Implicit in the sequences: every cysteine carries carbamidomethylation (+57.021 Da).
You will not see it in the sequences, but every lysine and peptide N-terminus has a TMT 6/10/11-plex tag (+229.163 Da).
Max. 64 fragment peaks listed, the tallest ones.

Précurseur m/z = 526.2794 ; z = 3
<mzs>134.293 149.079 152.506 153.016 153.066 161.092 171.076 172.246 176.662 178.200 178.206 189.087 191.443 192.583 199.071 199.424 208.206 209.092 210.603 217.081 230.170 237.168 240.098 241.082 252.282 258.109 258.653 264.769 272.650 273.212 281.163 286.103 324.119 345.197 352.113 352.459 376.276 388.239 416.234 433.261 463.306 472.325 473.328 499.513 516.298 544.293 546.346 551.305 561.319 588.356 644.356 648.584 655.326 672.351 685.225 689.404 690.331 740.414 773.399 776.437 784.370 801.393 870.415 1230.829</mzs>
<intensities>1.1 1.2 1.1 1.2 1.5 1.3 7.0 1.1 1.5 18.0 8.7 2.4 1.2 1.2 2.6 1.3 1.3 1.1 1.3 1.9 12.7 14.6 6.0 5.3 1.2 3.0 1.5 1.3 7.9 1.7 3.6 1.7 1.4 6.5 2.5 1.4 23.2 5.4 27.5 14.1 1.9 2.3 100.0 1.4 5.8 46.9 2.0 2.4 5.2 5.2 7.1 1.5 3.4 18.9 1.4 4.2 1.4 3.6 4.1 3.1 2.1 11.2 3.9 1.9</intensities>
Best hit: DAQQESTDPK (confidence 99%)
PTMs: only the fixed ones; Error: +1.1 ppm; Share of listed intensity explained: 75%; Bonds covered: 9 of 9; Source protein: Biorientation of chromosomes in cell division protein 1-like 1 (Bod1l, E9Q6J5); Stretches of unproven order: none
Peak assignments:
int ST-CO: 161.09
int ST-H2O: 171.08
int ST: 189.09
int ES-H2O: 199.07
int ES: 217.08
cleaved tag: 230.17
y2²⁺: 237.17
int QE-H2O: 240.10
int QE: 258.11
b1: 345.20
y1: 376.28
a2: 388.24
b2: 416.23
y2: 473.33
a3: 516.30
b3: 544.29
y3: 588.36
a4: 644.36
b4-NH3: 655.33
b4: 672.35
y4: 689.40
a5: 773.40
y5: 776.44
b5-NH3: 784.37
b5: 801.39
b6-H2O: 870.42

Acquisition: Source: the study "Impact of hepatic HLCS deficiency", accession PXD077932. The sample comes from Mus musculus. Proteolysis was carried out with trypsin. Instrument = Orbitrap Fusion Lumos; fragmentation = HCD.